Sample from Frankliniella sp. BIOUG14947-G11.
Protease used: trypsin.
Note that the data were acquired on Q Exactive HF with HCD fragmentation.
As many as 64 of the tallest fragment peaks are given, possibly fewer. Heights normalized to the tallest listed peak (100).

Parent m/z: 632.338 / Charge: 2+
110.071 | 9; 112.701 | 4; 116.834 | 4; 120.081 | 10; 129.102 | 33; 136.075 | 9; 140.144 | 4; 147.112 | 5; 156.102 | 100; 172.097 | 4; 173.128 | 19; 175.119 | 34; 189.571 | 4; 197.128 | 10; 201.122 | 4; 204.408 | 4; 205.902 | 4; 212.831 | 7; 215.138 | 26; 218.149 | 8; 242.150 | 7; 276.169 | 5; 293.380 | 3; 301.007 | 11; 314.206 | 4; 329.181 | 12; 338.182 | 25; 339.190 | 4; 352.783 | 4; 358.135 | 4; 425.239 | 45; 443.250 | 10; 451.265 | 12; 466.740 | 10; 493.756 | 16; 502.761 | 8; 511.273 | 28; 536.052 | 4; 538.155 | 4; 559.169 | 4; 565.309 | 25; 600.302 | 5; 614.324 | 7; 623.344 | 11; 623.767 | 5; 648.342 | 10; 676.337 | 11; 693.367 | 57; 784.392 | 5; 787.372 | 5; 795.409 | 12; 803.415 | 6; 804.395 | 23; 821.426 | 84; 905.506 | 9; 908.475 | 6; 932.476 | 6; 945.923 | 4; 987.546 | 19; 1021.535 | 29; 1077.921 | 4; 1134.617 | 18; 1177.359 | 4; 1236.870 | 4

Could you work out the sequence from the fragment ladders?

The precursor at m/z 632.338 with charge 2+ has a neutral mass of 1262.661 Da.

y series, C-terminal residue first, counted from water plus a proton (19.018):
y1 175.119: +156.101 = R
y2 338.182: +163.063 = Y
y3 451.265: +113.083 = L/I
y4 565.309: +114.044 = N
y5 693.367: +128.058 = Q
y6 821.426: +128.059 = Q
y? 1021.535: +200.109 = possibly L/I + S, or T + V (order not shown)
y? 1134.617: +113.082 = L/I
Mass difference, last y ion to MH+: 129.05 = E

Partial sequence: EL[200.109]QQNLYR. Each L may be isoleucine.

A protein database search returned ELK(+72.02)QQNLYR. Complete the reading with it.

- K(+72.02): calculated 200.116, observed 200.109
Total: 1262.662 Da calculated, 1262.661 Da from the precursor.

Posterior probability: 90%
Identified fragments: y1 (175.12), y2 (338.18), y3 (451.27), y4 (565.31), y5 (693.37), y6 (821.43), y7 (1021.54), y7++ (511.27), y8 (1134.62), b3 (443.25), y5-NH3 (676.34), y6-NH3 (804.40), y7-NH3++ (502.76), b3-H2O (425.24), b7-H2O (908.48), a2 (215.14), internal LK(+72.02) (314.21), internal K(+72.02)Q (329.18), imm. Y (136.08)